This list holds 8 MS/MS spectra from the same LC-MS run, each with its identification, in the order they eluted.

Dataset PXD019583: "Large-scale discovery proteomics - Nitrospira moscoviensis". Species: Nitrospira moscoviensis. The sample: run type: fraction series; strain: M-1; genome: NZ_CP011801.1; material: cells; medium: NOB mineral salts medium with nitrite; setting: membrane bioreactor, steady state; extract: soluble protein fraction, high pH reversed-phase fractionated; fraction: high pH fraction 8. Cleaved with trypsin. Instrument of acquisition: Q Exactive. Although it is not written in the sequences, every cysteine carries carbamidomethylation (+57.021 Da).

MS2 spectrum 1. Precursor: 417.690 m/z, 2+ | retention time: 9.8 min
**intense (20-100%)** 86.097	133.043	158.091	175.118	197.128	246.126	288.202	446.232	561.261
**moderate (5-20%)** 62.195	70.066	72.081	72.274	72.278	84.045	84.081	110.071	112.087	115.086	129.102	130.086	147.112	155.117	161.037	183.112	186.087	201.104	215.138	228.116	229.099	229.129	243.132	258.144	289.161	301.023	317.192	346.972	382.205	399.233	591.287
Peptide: CLDEAAR, 0.99
Ion assignments: 84.045 is imm E-18, 86.097 is imm L/I, 112.087 is imm R-17, 133.043 is a1, 158.091 is y1-17, 175.118 is y1, 229.129 is y2-17, 246.126 is a2, 317.192 is y3, 446.232 is y4, 561.261 is y5

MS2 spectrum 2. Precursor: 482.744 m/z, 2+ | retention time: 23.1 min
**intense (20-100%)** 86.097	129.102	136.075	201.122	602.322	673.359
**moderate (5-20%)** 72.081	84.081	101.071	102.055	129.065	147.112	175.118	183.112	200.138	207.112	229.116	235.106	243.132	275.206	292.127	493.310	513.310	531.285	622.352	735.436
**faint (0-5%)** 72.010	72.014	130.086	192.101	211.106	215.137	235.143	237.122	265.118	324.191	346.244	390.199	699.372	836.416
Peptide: GAYAANLER, 0.99
Ion assignments: 86.097 is imm L/I, 101.071 is a2, 102.055 is imm E, 129.065 is b2, 136.075 is imm Y, 175.118 is y1, 207.112 is int(AY-28), 215.137 is int(LE-28), 235.106 is int(AY), 243.132 is int(LE), 292.127 is b3, 531.285 is y4, 602.322 is y5, 673.359 is y6, 836.416 is y7
Probable second peptide in the scan: EVLEFAKK (2+, m/z 482.28): 147.112 is y1, 229.116 is b2, 275.206 is y2, 346.244 is y3, 493.310 is y4, 622.352 is y5, 735.436 is y6

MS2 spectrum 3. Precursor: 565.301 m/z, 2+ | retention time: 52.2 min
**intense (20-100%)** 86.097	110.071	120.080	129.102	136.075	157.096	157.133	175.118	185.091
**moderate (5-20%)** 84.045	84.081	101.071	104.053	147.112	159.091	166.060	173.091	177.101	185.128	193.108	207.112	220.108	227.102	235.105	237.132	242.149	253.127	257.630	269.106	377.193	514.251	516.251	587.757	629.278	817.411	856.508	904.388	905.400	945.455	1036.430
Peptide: LAGAWVEEVR, 0.90
Ion assignments: 84.045 is imm E-18, 86.097 is imm L/I, 157.133 is a2, 159.091 is imm W, 175.118 is y1, 185.128 is b2, 242.149 is b3, 817.411 is y6

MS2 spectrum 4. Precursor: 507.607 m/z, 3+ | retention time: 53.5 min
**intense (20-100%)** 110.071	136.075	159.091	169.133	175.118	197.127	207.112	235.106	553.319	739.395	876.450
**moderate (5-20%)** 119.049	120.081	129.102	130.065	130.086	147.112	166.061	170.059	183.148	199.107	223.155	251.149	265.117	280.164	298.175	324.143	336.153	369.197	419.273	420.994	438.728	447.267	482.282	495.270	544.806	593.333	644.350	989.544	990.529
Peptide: AYTPVLHWALGHR, 0.99
Ion assignments: 110.071 is imm H, 136.075 is imm Y, 159.091 is imm W, 169.133 is int(PV-28), 175.118 is y1, 197.127 is int(PV), 199.107 is int(TP), 207.112 is a2, 223.155 is int(LH-28), 235.106 is b2, 251.149 is int(LH), 265.117 is int(YT), 280.164 is int(TPV-18), 298.175 is int(TPV), 324.143 is int(HW), 336.153 is b3, 369.197 is y3, 438.728 is y7^2, 447.267 is int(PVLH), 482.282 is y4, 495.270 is y8^2, 544.806 is y9^2, 553.319 is y5, 593.333 is y10^2, 739.395 is y6, 876.450 is y7, 989.544 is y8

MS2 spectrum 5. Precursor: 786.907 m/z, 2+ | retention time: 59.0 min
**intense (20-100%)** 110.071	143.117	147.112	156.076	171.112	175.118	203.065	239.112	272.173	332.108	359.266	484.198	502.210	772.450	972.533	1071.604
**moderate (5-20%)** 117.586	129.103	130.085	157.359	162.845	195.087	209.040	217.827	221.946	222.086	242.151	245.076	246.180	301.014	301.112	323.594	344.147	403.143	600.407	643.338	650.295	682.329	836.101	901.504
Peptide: AVSDEVAEGDQILVK, 0.99
Ion assignments: 129.103 is y1-18, 130.085 is y1-17, 143.117 is a2, 147.112 is y1, 171.112 is b2, 203.065 is int(SD), 245.076 is int(DE), 246.180 is y2, 301.112 is int(GDQ), 332.108 is int(SDE), 359.266 is y3, 484.198 is b5-18, 502.210 is b5, 600.407 is y5, 772.450 is y7, 901.504 is y8, 972.533 is y9, 1071.604 is y10

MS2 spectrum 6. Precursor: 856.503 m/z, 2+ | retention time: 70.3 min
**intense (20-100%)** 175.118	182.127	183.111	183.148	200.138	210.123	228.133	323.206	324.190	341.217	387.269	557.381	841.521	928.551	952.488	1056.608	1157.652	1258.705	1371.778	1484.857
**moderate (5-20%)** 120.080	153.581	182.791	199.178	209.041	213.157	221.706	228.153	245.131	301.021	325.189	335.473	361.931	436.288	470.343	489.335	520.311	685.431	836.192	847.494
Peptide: QVLLTTQSGVQGIVLR, 0.99
Ion assignments: 175.118 is y1, 200.138 is a2, 210.123 is b2-18, 213.157 is int(VL), 228.133 is b2, 323.206 is b3-18, 324.190 is b3-17, 341.217 is b3, 387.269 is y3, 436.288 is b4-18, 557.381 is y5, 685.431 is y6, 841.521 is y8, 847.494 is precursor-18^2, 928.551 is y9, 1056.608 is y10, 1157.652 is y11, 1258.705 is y12, 1371.778 is y13, 1484.857 is y14

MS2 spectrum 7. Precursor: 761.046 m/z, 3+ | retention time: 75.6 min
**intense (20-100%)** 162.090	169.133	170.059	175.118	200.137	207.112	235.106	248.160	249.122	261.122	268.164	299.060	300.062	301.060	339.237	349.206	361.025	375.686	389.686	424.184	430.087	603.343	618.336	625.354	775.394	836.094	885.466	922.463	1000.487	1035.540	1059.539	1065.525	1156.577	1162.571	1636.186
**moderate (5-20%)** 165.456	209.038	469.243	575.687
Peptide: FSPGLVGGHCIGVDPYYLTTK, 0.90
Ion assignments: 207.112 is a2, 235.106 is b2, 248.160 is y2, 268.164 is int(PGL), 349.206 is y3, 424.184 is int(PYY), 625.354 is y5, 885.466 is y7, 1000.487 is y8, 1156.577 is y10

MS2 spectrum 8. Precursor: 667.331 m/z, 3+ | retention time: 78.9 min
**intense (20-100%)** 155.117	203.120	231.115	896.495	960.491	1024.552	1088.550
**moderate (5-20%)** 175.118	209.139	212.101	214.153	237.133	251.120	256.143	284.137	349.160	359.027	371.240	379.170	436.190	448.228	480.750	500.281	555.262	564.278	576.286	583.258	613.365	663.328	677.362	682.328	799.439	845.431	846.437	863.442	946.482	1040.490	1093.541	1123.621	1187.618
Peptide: VMFSPNHVGAPWLEM[Oxidation]IR, 0.99
Ion assignments: 175.118 is y1, 203.120 is a2, 231.115 is b2, 349.160 is int(PNH), 371.240 is y3-64, 436.190 is int(SPNH), 448.228 is int(PNHV), 480.750 is y7^2, 500.281 is y4-64, 564.278 is y4, 576.286 is int(PNHVGA), 613.365 is y5-64, 677.362 is y5, 799.439 is y6-64, 845.431 is y6-18, 863.442 is y6, 896.495 is y7-64, 960.491 is y7, 1024.552 is y9-64, 1040.490 is b10, 1088.550 is y9, 1123.621 is y10-64, 1187.618 is y10